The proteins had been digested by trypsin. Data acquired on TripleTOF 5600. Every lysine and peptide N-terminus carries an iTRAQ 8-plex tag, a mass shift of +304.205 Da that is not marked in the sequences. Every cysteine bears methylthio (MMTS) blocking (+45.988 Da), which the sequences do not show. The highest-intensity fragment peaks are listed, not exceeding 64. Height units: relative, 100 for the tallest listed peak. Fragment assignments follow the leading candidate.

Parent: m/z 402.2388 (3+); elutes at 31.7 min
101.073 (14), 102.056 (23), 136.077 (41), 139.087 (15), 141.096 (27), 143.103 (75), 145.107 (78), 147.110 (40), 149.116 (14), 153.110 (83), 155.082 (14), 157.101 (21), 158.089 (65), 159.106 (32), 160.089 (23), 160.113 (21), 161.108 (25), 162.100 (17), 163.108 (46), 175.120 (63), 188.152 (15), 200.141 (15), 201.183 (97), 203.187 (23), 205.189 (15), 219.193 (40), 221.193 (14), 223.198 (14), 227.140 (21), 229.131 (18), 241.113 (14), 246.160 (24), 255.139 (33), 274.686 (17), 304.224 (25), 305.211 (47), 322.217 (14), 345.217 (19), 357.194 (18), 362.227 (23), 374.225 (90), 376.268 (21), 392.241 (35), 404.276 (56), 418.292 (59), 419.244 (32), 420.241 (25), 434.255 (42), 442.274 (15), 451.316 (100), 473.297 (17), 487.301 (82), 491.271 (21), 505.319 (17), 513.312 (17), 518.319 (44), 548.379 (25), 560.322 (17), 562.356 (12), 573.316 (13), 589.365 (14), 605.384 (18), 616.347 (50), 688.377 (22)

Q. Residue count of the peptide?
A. It contains 8 residues.

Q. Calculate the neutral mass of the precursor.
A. 1203.695 Da, calculated as (m/z − 1.00728) × 3.

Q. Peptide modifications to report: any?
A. No modification to report.

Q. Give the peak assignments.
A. 175.120 -> y1, 246.160 -> y2, 487.301 -> y4, 616.347 -> y5, 404.276 -> b1, 518.319 -> b2, 589.365 -> b3, 229.131 -> y2-NH3, 357.194 -> y3-NH3, 102.056 -> immonium E

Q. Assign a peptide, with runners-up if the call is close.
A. VNAELQAR
Conf.: 98%
Runners-up: none

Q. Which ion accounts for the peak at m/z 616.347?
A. The signal at m/z 616.347 corresponds to y5, namely the last 5 residues (ELQAR), charge 1+.

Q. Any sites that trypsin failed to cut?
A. No missed cleavages.

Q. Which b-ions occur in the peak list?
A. b1, b2 and b3.